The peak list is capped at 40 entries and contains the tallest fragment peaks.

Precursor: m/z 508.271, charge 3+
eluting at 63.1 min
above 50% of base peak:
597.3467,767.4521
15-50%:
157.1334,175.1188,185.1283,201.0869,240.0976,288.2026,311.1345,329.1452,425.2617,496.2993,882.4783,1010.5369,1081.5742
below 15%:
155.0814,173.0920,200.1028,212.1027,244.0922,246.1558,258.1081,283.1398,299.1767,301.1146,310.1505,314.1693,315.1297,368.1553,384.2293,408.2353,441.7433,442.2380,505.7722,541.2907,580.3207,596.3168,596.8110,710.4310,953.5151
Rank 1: IAEQAGADGITAHLR, probability 0.65 or LAEQAGADGITAHLR, probability 0.35
Interpreted peaks for the leading candidate:
  155.08 internal TA-H2O
  157.13 a2
  173.09 internal TA
  175.12 y1
  185.13 b2
  200.10 internal QA
  201.09 internal AE
  240.10 internal EQ-H2O
  244.09 internal GAD
  258.11 internal EQ
  288.20 y2
  299.18 y5^2+
  301.11 internal GADG
  310.15 internal TAH
  311.13 internal AEQ-H2O
  314.17 b3
  315.13 internal AGAD
  329.15 internal AEQ
  384.23 y7^2+
  408.24 y3-NH3
  425.26 y3
  441.74 y8^2+
  496.30 y4
  505.77 y10^2+
  541.29 y11^2+
  580.32 y5-NH3
  596.32 y12-H2O^2+
  596.81 y12-NH3^2+
  597.35 y5
  710.43 y6
  767.45 y7
  882.48 y8
  953.52 y9
  1010.54 y10
  1081.57 y11

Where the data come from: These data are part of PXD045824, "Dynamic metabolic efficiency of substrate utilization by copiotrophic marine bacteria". Species listed for the study: Alteromonas macleodii and Ruegeria pomeroyi DSS-3. The sample: strain: DSS-3; material: cells; medium: glucose + acetate. Enzymatic digestion was performed using trypsin. Measured on Orbitrap Fusion.